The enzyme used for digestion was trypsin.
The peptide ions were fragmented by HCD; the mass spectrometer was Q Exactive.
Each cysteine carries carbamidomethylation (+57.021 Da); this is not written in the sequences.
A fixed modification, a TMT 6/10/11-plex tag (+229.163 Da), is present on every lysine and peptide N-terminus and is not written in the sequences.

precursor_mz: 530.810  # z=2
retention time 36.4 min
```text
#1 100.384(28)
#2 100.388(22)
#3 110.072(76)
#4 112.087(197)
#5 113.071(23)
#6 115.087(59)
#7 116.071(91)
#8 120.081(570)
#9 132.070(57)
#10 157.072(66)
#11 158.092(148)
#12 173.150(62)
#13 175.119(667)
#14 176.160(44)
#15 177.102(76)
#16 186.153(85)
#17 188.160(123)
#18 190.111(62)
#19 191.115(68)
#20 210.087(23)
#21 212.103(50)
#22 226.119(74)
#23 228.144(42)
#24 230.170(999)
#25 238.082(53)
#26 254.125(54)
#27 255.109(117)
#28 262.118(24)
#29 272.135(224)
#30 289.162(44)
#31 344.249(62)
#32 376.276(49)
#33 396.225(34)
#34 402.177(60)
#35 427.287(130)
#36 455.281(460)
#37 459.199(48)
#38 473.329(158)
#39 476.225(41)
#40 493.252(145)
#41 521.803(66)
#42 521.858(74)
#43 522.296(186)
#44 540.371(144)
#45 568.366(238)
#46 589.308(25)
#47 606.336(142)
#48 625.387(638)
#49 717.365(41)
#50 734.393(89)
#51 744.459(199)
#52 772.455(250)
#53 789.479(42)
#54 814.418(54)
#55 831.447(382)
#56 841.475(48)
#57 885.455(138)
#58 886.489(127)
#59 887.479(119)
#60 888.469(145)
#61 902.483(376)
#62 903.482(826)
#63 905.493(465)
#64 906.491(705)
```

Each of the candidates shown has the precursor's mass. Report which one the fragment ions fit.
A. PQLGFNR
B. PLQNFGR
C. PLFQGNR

Option A.

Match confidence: 0.99
Interpreted peaks:
  175.119 y_1 +R
  289.162 y_2 +N
  493.252 y_4 +GF
  606.336 y_5 +L
  734.393 y_6 +Q
  455.281 b_2 +PQ
  568.366 b_3 +L
  625.387 b_4 +G
  772.455 b_5 +F
  158.092 y_1-NH3
  272.135 y_2-NH3
  476.225 y_4-NH3
  589.308 y_5-NH3
  717.365 y_6-NH3
  427.287 a_2
  540.371 a_3
  744.459 a_5
  521.803 precursor-H2O²⁺
  522.296 precursor-NH3²⁺
  262.118 FN internal
  112.087 imm. R-NH3
  120.081 imm. F
  230.170 tag ion